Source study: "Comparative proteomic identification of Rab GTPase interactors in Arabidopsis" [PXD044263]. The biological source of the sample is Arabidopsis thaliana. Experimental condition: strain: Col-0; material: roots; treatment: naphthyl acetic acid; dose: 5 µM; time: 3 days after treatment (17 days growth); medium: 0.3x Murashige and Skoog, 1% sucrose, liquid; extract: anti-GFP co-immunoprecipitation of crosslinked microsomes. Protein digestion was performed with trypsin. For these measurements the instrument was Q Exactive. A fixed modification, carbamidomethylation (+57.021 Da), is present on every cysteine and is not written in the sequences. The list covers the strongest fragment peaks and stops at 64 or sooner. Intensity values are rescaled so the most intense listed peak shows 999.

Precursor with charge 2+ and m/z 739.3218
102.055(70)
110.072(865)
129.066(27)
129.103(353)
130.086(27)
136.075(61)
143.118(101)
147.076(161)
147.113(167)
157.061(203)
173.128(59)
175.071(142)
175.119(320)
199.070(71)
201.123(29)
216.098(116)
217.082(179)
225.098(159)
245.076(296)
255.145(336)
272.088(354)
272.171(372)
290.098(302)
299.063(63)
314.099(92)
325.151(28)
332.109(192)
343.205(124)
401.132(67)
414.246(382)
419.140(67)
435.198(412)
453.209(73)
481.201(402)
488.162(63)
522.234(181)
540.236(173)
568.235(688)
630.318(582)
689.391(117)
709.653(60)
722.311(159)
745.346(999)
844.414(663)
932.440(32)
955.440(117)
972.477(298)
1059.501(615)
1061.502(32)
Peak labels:
175.12,y1 +R
272.17,y2 +P
343.21,y3 +A
414.25,y4 +A
630.32,y6 +SE
745.35,y7 +D
844.41,y8 +V
972.48,y9 +Q
1059.50,y10 +S
175.07,b2 +SS
290.10,b3 +D
419.14,b4 +E
255.15,y2-NH3
955.44,y9-NH3
157.06,b2-H2O
272.09,b3-H2O
401.13,b4-H2O
488.16,b5-H2O
147.08,a2
199.07,ES-H2O internal
216.10,SQ internal
217.08,ES internal
245.08,DE internal
314.10,SDE-H2O internal
332.11,SDE internal
102.06,immonium E
Best candidate: SSDESQVDSEAAPR (prob. 99%)
Calculated monoisotopic mass: 1476.6328 Da
Share of listed intensity explained: 63%
Bonds covered: 11 of 13
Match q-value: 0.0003
Species: Arabidopsis thaliana
Measured neutral mass: 1476.629 Da
Residues the ladder does not order: S9-E10